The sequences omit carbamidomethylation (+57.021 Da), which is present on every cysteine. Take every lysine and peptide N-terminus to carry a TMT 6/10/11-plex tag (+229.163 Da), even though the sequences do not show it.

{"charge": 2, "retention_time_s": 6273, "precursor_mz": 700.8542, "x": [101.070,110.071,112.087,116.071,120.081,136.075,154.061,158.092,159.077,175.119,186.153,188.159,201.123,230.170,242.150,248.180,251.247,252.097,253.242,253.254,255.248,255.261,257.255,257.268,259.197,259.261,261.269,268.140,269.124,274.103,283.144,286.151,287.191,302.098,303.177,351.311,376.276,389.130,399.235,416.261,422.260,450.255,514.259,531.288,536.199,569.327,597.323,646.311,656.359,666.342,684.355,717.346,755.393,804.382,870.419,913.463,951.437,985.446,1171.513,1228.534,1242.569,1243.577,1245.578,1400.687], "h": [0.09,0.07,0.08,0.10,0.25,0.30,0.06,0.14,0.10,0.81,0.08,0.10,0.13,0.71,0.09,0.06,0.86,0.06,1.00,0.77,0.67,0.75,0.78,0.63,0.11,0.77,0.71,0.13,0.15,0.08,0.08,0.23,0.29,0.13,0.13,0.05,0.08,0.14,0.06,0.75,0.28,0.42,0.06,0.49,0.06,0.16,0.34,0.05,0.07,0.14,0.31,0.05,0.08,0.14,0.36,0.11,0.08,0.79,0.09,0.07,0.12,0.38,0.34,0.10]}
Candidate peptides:
#1 GYFSADDLQR, probability 0.99
Mods: only the fixed ones; Elemental formula: C59[13C]4H94N15[15N]O20; Calculated mass: 1399.6935 Da; Mass error: +0.3 ppm; Matched intensity: 46%; Bond coverage: 9 of 9; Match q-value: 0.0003; Residues the ladder does not order: none
Fragment assignments:
101.070  imm(Q)
112.087  imm(R-NH3)
120.081  imm(F)
136.075  imm(Y)
158.092  y1-NH3
175.119  y1
230.170  whole tag
259.197  a1
274.103  internal SAD
286.151  y2-NH3
287.191  b1
302.098  internal ADD
303.177  y2
389.130  internal SADD
399.235  y3-NH3
416.261  y3
422.260  a2
450.255  b2
514.259  y4-NH3
531.288  y4
569.327  a3
597.323  b3
646.311  y5
656.359  a4
666.342  b4-H2O
684.355  b4
717.346  y6
755.393  b5
804.382  y7
870.419  b6
985.446  b7

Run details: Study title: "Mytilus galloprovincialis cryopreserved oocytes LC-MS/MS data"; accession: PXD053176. Sampled organism(s): Mytilus galloprovincialis. Recorded for this sample: material: oocytes; multiplexed conditions: seawater control, DMSO 1.5 M, ethylene glycol 1.5 M, each cryoprotectant with flash freezing or monitored slow freezing; fraction: 3. The protease used was trypsin. Acquired on LTQ Orbitrap Elite.